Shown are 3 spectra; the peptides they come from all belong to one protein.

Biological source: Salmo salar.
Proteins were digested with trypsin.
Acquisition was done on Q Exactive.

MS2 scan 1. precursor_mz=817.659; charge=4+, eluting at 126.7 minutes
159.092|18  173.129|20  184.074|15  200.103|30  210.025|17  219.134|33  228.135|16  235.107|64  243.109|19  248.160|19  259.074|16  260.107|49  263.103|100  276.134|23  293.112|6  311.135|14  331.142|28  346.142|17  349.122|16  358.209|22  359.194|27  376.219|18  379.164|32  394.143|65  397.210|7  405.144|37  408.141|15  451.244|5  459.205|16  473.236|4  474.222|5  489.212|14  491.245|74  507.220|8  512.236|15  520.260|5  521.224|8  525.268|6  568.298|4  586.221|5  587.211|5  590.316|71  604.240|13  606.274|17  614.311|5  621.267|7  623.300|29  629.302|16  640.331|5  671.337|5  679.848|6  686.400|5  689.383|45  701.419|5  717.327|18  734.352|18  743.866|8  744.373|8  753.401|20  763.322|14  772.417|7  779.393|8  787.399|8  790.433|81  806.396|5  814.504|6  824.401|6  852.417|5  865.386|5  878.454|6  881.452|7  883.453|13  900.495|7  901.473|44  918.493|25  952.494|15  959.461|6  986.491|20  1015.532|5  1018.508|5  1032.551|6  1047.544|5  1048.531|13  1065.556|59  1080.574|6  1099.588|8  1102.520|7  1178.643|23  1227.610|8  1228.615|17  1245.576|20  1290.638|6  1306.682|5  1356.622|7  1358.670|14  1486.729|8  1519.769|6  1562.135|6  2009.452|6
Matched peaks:
mz,ion
248.160,y2
376.219,y3
491.245,y4
590.316,y5
689.383,y6
790.433,y7
918.493,y8
1065.556,y9
1178.643,y10
1306.682,y11
260.107,b2
331.142,b3
459.205,b4
606.274,b5
734.352,b6
1015.532,b9
1245.576,b11
623.300,b11^2+
1358.670,b12
679.848,b12^2+
1486.729,b13
743.866,b13^2+
779.393,b14^2+
358.209,y3-H2O
359.194,y3-NH3
473.236,y4-H2O
474.222,y4-NH3
772.417,y7-H2O
900.495,y8-H2O
901.473,y8-NH3
1047.544,y9-H2O
1048.531,y9-NH3
717.327,b6-NH3
671.337,b12-NH3^2+
200.103,internal-QA
276.134,internal-QF
397.210,internal-PLAD
405.144,internal-QM[+15.9949]E
512.236,internal-PLADD
744.373,b13^2+ 13C
Peptide call: MQAQFKPLADDLQAQM[+15.9949]EQLFQTVVDQTK - 99%

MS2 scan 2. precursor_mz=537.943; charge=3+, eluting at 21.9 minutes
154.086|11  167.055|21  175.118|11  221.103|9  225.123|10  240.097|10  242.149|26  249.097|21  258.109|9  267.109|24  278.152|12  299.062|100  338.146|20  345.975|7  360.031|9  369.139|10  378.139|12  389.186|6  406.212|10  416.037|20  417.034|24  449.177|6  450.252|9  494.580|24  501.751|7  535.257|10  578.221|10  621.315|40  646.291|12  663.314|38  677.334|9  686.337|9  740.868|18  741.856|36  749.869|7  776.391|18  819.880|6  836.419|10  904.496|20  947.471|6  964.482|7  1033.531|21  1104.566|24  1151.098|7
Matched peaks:
mz,ion
278.152,y2
406.212,y3
535.257,y4
663.314,y5
776.391,y6
904.496,y7
1033.531,y8
1104.566,y9
621.315,y10^2+
749.869,y12^2+
242.149,b2
836.419,b7
389.186,y3-NH3
646.291,y5-NH3
677.334,y11-NH3^2+
740.868,y12-H2O^2+
225.123,b2-NH3
338.146,internal-EHA
Peptide call: IQEHAEKIQEQMK - 99%

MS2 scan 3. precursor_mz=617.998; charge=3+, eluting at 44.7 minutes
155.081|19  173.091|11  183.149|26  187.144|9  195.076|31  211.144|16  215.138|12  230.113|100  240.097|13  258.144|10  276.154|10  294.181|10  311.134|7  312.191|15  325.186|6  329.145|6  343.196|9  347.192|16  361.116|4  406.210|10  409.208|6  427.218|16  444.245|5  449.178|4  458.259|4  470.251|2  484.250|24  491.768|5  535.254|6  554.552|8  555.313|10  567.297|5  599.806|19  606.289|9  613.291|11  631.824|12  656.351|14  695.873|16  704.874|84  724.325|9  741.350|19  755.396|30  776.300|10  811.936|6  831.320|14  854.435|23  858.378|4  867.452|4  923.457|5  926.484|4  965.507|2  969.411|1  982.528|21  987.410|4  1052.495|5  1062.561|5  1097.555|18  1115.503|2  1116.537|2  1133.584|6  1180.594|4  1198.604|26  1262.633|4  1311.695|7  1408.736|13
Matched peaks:
mz,ion
276.154,y2
347.192,y3
484.250,y4
613.291,y5
741.350,y6
854.435,y7
982.528,y8
491.768,y8^2+
1097.555,y9
1198.604,y10
599.806,y10^2+
1311.695,y11
656.351,y11^2+
1408.736,y12
704.874,y12^2+
755.396,y13^2+
811.936,y14^2+
230.113,b2
343.196,b3
444.245,b4
258.144,y2-H2O
724.325,y6-NH3
965.507,y8-NH3
1180.594,y10-H2O
695.873,y12-H2O^2+
867.452,y15-NH3^2+
325.186,b3-H2O
427.218,b4-NH3
183.149,internal-PL-CO
187.144,internal-IT-CO
211.144,internal-PL
215.138,internal-IT
294.181,internal-ITP-H2O
312.191,internal-ITP
458.259,internal-LTDK
555.313,internal-PLTDK
Peptide call: TQITPLTDKIQEHAEK - 99%

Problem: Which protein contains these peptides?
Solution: Type-4 ice-structuring protein LS-12 (AFP4, B5XDA4).

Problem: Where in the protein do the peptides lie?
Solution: TQITPLTDKIQEHAEK (63-78), IQEHAEKIQEQMK (72-84), MQAQFKPLADDLQAQMEQLFQTVVDQTK (112-139).

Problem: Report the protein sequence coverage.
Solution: 50 of 145 residues (34%).